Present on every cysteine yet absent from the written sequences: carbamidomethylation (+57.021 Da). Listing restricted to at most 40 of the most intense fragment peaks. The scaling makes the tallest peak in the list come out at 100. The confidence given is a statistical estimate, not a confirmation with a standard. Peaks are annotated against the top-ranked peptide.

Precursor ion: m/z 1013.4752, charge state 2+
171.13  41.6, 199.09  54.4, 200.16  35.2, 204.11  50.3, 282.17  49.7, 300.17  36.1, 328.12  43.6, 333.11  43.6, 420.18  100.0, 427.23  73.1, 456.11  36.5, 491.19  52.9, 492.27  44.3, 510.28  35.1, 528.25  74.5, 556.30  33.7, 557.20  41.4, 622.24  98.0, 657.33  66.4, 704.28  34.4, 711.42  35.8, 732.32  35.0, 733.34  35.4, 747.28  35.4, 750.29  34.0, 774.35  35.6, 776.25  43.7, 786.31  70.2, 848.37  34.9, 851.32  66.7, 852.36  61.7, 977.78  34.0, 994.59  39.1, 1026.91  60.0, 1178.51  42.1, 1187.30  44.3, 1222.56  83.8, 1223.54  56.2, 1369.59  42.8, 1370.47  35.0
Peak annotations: [(204.11, "y2+ +GK"), (333.11, "y3+ +E"), (420.18, "y4+ +S"), (491.19, "y5+ +A"), (622.24, "y6+ +M"), (750.29, "y7+ +Q"), (851.32, "y8+ +T"), (1222.56, "y12+"), (1369.59, "y13+ +F"), (199.09, "b2+ +TP"), (300.17, "b3+ +T"), (528.25, "b5+ +LD"), (657.33, "b6+ +E"), (282.17, "b3-H2O+"), (510.28, "b5-H2O+"), (786.31, "b7-H2O+"), (171.13, "a2+"), (1223.54, "y12+ isotope"), (1370.47, "y13+ isotope")]
Candidate peptides:
1. TPTLDEFGSNLTQMASEGK 0.99
Elemental formula: C85H136N22O33S
Theoretical neutral mass: 2024.9361 Da
Precursor mass error: -0.1 ppm
Matched intensity: 55%
Cleavages seen: 12 of 18
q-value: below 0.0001
Organism: Trichodesmium erythraeum
Order taken from the database: T1-P2, L4-D5, G8-L11, G18-K19

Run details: The sample under study is from Trichodesmium erythraeum IMS101. Recorded for this sample: strain: IMS101. Cleaved with trypsin. Run on Orbitrap Fusion. MS2 resolution: low (0.5 m/z tolerance).